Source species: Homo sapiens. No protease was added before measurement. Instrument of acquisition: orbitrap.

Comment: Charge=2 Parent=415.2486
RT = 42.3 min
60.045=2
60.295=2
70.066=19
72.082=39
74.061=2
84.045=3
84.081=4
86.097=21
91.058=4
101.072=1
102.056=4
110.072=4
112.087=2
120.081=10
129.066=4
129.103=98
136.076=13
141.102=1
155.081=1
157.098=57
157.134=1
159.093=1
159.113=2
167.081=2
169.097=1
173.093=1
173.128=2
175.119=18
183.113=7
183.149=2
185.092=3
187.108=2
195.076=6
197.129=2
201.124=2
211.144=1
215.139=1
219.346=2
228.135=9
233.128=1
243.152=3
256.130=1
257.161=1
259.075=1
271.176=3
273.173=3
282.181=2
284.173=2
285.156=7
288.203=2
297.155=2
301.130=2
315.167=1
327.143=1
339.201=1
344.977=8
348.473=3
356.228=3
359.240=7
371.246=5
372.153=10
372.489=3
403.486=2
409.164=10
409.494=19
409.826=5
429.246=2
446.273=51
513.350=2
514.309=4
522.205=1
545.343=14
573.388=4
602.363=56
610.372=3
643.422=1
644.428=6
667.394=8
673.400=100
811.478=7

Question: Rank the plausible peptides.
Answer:
1. GVAGVSAIR 99%

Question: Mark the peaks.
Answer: y1 = 175.119 | y2 = 288.203 | y3 = 359.240 | y4 = 446.273 | y5 = 545.343 | y5(2+) = 273.173 | y6 = 602.363 | y7 = 673.400 | b2 = 157.098 | b3 = 228.135 | b4 = 285.156 | y2-NH3 = 271.176 | y4-NH3 = 429.246 | a2 = 129.103 | a4 = 257.161 | AG-CO internal = 101.072 | AG internal = 129.066 | VS-CO internal = 159.113 | VS-H2O internal = 169.097 | VS internal = 187.108 | AGVS internal = 315.167 | S immonium = 60.045 | V immonium = 72.082 | L/I immonium = 86.097 | R-NH3 immonium = 112.087

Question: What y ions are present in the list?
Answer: y1, y2, y3, y4, y5, y6 and y7.

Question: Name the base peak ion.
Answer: The peak at m/z 673.400 comes from y7, that is, the last 7 residues (AGVSAIR), charge 1+.

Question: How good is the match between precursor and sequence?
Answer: The calculated m/z comes out at 415.2482, for an error of +1.1 ppm.